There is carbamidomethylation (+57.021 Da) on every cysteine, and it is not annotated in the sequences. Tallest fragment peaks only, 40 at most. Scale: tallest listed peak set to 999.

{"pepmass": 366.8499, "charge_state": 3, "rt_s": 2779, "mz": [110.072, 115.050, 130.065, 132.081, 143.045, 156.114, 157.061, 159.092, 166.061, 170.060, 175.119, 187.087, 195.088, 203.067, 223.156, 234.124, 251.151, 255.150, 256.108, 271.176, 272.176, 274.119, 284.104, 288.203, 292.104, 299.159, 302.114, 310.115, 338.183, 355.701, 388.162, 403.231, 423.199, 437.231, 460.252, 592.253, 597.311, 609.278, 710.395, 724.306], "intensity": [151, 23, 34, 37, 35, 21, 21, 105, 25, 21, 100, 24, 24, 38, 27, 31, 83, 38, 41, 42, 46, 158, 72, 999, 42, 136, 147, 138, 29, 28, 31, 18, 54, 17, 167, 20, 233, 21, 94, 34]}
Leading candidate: SN[Deamidated]WLHGDLR
Conf.: confident, 99%
Mods: deamidation on N2; Formula: C48H71N15O15; Monoisotopic mass: 1097.5254 Da; Mass error: +2.2 ppm; Cleavages seen: 7 of 8; Source protein: Methanethiol oxidase (SELENBP1, Q13228); Position in protein: 325-333; Precursor neutral mass: 1097.528 Da; Residues whose order the peaks leave open: S1-N2
Explained peaks: y2 288.20, y5 597.31, y4 460.25, int. N[Deamidated]W-CO 274.12, H immonium 110.07, int. N[Deamidated]W 302.11, int. HGD 310.12, y5^2 299.16, W immonium 159.09, y1 175.12, y6 710.40, int. LH 251.15, int. LHGD 423.20, y2-NH3 271.18, b2 203.07, y6^2 355.70, int. LH-CO 223.16, int. HG 195.09, y3 403.23, int. WLH 437.23

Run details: Source species: Homo sapiens. Peptides were fragmented with HCD.